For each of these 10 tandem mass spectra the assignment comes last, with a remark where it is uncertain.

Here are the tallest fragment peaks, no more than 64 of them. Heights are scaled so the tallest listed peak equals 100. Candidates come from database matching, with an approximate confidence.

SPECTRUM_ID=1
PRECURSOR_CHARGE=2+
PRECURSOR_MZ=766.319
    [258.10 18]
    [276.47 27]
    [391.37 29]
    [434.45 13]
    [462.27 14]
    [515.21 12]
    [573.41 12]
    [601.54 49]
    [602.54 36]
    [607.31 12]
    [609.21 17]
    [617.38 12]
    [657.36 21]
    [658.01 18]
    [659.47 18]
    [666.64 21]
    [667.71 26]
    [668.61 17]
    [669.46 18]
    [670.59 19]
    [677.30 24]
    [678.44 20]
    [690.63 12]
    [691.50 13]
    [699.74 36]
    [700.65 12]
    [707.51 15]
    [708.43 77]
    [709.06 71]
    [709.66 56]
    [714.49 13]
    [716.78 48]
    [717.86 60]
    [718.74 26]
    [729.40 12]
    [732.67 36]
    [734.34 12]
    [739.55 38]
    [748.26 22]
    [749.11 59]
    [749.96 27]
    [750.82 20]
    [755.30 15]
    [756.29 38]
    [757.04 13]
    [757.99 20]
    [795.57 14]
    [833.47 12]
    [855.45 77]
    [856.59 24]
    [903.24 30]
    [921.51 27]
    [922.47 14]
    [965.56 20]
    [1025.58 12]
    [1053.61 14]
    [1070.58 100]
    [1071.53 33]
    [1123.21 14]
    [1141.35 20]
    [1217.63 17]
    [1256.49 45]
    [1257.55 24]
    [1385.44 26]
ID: AENFSQSS[+79.9663]PIDEK (weak, 60%); AENFSQS[+79.9663]SPIDEK (weak, 40%)
Peaks accounted for (top candidate):
1070.58 y9
855.45 y7
601.54 y5
1256.49 b11
1071.53 y9 M+1
391.37 y3
276.47 y2
1257.55 b11 M+1
677.30 b6
856.59 y7 M+1
666.64 y11²⁺
965.56 y8-H2O
670.59 y6-H3PO4
659.47 b6-H2O
1217.63 y10
462.27 b4
1053.61 y9-NH3
434.45 a4
833.47 b8-H3PO4

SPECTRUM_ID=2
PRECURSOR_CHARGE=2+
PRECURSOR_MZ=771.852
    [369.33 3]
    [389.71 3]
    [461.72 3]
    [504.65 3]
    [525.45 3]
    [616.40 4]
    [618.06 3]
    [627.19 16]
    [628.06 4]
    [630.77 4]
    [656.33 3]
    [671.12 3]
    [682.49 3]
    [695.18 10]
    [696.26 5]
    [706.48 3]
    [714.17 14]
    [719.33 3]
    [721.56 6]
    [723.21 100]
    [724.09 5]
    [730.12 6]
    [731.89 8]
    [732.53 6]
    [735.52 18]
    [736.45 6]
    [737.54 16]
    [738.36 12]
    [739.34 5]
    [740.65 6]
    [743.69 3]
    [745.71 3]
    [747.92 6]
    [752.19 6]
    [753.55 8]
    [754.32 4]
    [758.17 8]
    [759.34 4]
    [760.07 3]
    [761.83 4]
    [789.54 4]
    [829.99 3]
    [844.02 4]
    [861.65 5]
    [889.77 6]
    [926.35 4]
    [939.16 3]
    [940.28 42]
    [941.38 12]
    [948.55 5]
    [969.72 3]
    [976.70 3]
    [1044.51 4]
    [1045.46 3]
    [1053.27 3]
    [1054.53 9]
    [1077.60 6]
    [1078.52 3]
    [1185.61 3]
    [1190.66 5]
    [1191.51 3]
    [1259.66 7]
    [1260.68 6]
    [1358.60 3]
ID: GKS[+79.9663]LTDEDLDELK (strong, 95%)
Peaks accounted for:
723.21 p-H3PO4²⁺
1259.66 y11-H3PO4
1077.60 y9
1260.68 y11-H3PO4 M+1
732.53 y6
1190.66 y10
926.35 b8
1185.61 b11-H3PO4
1078.52 y9 M+1
1191.51 y10 M+1
682.49 b6

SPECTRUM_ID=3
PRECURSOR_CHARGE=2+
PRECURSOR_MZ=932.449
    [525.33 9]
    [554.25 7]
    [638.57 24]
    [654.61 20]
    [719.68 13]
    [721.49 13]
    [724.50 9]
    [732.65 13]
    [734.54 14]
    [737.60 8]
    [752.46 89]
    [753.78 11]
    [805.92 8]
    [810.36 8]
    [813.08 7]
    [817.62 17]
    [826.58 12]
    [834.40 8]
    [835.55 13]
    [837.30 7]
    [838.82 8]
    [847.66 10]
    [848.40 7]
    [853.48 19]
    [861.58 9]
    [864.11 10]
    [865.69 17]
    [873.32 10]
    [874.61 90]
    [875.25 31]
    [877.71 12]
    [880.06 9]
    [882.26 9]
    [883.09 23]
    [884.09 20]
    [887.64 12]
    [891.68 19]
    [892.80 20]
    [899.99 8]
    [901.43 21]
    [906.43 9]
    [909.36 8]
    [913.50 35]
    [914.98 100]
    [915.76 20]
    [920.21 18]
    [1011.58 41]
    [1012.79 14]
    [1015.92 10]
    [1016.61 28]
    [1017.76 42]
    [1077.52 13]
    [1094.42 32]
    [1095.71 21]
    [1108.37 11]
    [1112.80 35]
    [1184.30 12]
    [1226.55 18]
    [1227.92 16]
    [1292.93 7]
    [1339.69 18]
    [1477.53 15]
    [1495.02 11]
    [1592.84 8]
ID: VPEAQITNSATPTTT[+79.9663]PR (moderate, 70%); VPEAQITNSATPTT[+79.9663]TPR (very weak, 25%); VPEAQITNSATPT[+79.9663]TTPR (very weak, 5%)
Peaks accounted for (top candidate):
752.46 y6
1011.58 y9
913.50 y9-H3PO4
1112.80 b11
638.57 b6
883.09 y16²⁺
1095.71 b11-NH3
853.48 y7
1226.55 y11
1339.69 y12
734.54 y13²⁺
835.55 b8-H2O
721.49 b7-H2O
826.58 y8-H3PO4
525.33 b5
1592.84 b15
554.25 y4
1292.93 b13-H2O

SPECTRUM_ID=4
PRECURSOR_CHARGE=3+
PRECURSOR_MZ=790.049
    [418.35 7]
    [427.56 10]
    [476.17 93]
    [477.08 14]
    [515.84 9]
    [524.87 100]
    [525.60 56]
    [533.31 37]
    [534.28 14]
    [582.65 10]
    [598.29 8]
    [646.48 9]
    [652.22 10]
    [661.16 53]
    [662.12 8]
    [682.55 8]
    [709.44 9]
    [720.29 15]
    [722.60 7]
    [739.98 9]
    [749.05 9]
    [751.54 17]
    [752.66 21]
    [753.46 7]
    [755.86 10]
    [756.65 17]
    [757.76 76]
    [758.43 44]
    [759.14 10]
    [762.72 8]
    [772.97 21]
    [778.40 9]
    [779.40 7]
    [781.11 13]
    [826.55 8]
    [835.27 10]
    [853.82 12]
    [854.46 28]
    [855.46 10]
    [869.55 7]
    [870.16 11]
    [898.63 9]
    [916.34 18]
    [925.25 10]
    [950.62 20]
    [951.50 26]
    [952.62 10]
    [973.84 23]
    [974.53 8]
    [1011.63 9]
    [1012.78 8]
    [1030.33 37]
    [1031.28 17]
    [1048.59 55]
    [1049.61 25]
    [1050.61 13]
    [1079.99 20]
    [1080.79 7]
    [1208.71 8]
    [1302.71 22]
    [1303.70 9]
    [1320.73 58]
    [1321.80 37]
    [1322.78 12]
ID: LPVLDGSFFTKDPPPGS[+79.9663]PSSSR (very strong, 98%)
Peaks accounted for:
524.87 y10²⁺
476.17 y9²⁺ or y10-H3PO4²⁺
757.76 p-H3PO4³⁺
1320.73 b12
1048.59 y10
661.16 b12²⁺
1321.80 b12 M+1
1030.33 y19²⁺
533.31 y5
854.46 y8
951.50 y9
1049.61 y10 M+1
973.84 y18²⁺
950.62 y10-H3PO4
916.34 y17²⁺
534.28 y5 M+1
952.62 y9 M+1
855.46 y8 M+1
582.65 y11²⁺
646.48 y12²⁺
709.44 b13²⁺
749.05 b14-H2O²⁺
682.55 b7
418.35 y4-H2O
869.55 b17-H3PO4²⁺

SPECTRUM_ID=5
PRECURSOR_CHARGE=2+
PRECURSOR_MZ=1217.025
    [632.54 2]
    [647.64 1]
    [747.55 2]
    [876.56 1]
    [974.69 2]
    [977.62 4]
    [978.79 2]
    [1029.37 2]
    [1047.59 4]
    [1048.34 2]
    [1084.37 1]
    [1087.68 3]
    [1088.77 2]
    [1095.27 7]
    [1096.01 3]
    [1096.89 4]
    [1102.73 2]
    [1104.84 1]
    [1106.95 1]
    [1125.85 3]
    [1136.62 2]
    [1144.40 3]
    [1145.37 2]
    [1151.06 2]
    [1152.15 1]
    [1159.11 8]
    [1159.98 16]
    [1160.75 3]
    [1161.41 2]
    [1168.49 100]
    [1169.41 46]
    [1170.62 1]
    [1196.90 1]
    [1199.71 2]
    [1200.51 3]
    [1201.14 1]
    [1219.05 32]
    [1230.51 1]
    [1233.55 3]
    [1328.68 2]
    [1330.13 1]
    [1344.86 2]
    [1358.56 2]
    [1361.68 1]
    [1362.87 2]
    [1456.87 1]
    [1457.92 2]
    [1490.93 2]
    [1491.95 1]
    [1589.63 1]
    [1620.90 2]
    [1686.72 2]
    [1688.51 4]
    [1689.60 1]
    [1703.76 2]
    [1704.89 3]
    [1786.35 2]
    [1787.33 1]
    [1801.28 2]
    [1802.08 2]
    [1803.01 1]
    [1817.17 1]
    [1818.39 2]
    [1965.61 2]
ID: IEKFQ[+0.9840]S[+79.9663]EEQQQTEDELQDK (moderate, 80%); IEKFQS[+79.9663]EEQ[+0.9840]QQTEDELQDK (very weak, 15%)
Peaks accounted for (top candidate):
1168.49 p-H3PO4²⁺
1159.98 y18²⁺
1095.27 b18-H3PO4²⁺
977.62 y8
1096.01 y17²⁺
1200.51 b9
1233.55 y10
1686.72 b13
1102.73 b9-H3PO4
1703.76 b14-H3PO4
1358.56 b11-H3PO4
978.79 y8 M+1
1230.51 b10-H3PO4

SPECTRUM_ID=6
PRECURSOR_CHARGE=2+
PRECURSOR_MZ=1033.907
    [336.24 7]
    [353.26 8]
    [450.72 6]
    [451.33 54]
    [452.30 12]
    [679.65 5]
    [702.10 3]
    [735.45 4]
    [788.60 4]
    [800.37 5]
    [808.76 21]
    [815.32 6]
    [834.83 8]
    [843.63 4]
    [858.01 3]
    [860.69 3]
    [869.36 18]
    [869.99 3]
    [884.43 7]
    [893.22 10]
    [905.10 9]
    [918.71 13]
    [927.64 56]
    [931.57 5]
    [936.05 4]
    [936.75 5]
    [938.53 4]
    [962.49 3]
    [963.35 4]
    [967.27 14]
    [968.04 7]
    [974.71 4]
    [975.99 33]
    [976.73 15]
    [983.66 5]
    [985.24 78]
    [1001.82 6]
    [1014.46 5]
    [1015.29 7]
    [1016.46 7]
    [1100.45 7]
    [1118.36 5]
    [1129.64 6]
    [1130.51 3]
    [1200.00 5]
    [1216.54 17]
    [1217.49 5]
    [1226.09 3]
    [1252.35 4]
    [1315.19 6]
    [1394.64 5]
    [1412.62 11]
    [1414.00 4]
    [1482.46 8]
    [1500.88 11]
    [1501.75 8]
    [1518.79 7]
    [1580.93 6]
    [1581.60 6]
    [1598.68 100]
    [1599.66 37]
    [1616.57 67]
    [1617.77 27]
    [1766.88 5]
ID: EEAASS[+79.9663]PVSGAADHQVPAS[+79.9663]P (weak, 60%); EEAAS[+79.9663]SPVSGAADHQVPAS[+79.9663]P (weak, 40%)
Peaks accounted for (top candidate):
1598.68 b16-H2O
985.24 p-H3PO4²⁺
1616.57 b16
927.64 b19-H3PO4²⁺
451.33 y4
1599.66 b16-H2O M+1
808.76 b16²⁺ or b17-H3PO4²⁺
869.36 y17²⁺
1216.54 y12
976.73 b19²⁺
967.27 a10 or b19-H2O²⁺
1412.62 y14
893.22 b18²⁺
905.10 y18²⁺
353.26 y4-H3PO4
336.24 y3-H2O
1518.79 b16-H3PO4
815.32 y7
1129.64 y11
1394.64 y14-H2O
1766.88 b18-H2O
1118.36 y12-H3PO4
1252.35 b13
938.53 b9
1130.51 y11 M+1

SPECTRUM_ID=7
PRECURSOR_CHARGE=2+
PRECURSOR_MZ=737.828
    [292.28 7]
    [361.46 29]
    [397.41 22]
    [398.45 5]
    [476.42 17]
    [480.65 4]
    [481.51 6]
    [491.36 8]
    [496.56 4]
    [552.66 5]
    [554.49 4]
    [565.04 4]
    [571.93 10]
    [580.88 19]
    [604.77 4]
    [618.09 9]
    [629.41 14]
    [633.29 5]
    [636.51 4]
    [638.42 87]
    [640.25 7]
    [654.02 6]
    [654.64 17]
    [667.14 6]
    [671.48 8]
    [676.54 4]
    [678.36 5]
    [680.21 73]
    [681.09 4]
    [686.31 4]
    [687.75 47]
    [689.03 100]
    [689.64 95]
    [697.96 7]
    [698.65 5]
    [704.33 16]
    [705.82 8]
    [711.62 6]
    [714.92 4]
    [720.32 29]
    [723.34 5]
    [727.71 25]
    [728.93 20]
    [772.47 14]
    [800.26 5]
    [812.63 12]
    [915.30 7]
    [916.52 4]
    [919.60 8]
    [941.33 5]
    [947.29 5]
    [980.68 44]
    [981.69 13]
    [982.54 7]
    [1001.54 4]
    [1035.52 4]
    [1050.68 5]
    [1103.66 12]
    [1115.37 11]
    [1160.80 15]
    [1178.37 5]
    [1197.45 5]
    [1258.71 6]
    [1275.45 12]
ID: TPES[+79.9663]PAASYSSGLK (strong, 85%); T[+79.9663]PESPAASYSSGLK (very weak, 10%)
Peaks accounted for (top candidate):
689.03 p-H3PO4²⁺
638.42 y13-H3PO4²⁺
687.75 y13²⁺
980.68 y10
397.41 b4-H3PO4
654.64 y6
981.69 y10 M+1
812.63 y8
491.36 y5
1258.71 y12-H2O
398.45 b4-H3PO4 M+1

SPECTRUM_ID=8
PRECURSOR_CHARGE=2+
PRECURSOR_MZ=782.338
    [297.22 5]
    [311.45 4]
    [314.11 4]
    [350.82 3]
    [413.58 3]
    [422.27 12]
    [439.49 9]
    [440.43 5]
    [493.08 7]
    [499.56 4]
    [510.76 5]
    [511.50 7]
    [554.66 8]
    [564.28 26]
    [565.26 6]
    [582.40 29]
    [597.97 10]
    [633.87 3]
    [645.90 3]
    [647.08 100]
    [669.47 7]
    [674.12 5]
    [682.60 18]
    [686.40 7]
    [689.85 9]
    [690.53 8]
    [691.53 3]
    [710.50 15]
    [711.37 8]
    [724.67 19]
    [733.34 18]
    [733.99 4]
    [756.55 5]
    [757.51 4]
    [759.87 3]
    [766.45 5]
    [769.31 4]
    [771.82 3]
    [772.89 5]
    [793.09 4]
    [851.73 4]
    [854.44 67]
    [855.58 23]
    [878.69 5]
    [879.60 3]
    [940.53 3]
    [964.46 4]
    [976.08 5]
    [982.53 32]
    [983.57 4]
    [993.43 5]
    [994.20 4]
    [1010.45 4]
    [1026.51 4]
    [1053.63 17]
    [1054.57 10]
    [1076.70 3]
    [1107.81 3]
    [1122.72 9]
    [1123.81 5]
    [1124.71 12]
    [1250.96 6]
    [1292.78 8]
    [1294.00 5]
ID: EAAPAAAKPADEQQS[+79.9663] (very strong, 99%)
Peaks accounted for:
647.08 y12²⁺
854.44 y7
982.53 y8
582.40 b7
855.58 y7 M+1
682.60 y13²⁺ or a8
733.34 p-H3PO4²⁺
1053.63 y9
710.50 b8
422.27 b5-H2O
1124.71 y10
597.97 y12-H3PO4²⁺
1054.57 y9 M+1
1122.72 b12
1292.78 y12
711.37 b8 M+1
686.40 y5
511.50 b6
878.69 b10
297.22 y2-NH3
1123.81 b12 M+1
756.55 y7-H3PO4
314.11 y2
964.46 y8-H2O
983.57 y8 M+1
879.60 b10 M+1

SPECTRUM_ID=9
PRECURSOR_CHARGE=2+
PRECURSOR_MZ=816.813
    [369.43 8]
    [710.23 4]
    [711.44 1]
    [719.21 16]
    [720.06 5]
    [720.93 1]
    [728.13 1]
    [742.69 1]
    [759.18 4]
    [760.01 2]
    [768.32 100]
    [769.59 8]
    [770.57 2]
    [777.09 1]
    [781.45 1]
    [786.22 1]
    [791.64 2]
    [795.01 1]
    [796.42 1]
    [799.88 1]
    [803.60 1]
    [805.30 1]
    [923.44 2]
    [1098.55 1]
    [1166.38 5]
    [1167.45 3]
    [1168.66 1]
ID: unknown

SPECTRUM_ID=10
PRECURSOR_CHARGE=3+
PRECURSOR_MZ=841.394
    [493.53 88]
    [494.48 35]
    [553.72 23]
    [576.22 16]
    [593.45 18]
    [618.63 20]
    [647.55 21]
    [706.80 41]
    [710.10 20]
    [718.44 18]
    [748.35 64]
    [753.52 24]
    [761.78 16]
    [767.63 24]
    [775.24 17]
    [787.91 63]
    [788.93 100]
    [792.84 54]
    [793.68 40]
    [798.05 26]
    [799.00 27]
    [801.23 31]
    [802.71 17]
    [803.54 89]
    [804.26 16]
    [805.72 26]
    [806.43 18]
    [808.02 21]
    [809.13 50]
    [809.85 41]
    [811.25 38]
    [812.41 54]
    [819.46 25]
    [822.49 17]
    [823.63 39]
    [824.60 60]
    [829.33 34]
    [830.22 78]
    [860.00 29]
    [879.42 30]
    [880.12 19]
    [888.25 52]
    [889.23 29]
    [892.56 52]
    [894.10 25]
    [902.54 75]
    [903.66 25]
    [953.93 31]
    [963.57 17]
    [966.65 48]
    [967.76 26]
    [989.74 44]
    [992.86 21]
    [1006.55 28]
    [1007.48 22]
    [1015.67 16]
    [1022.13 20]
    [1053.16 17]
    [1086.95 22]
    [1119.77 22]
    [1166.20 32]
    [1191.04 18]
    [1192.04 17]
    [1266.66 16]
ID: unknown

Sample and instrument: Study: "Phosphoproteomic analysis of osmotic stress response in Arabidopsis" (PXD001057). Organism(s): Arabidopsis thaliana. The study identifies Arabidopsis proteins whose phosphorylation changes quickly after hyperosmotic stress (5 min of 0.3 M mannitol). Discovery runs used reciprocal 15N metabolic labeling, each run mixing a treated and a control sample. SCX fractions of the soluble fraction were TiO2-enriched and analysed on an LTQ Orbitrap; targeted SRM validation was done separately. Mass spectrometer: LTQ Orbitrap. Fragments were measured at unit resolution, so match them within 0.5 m/z.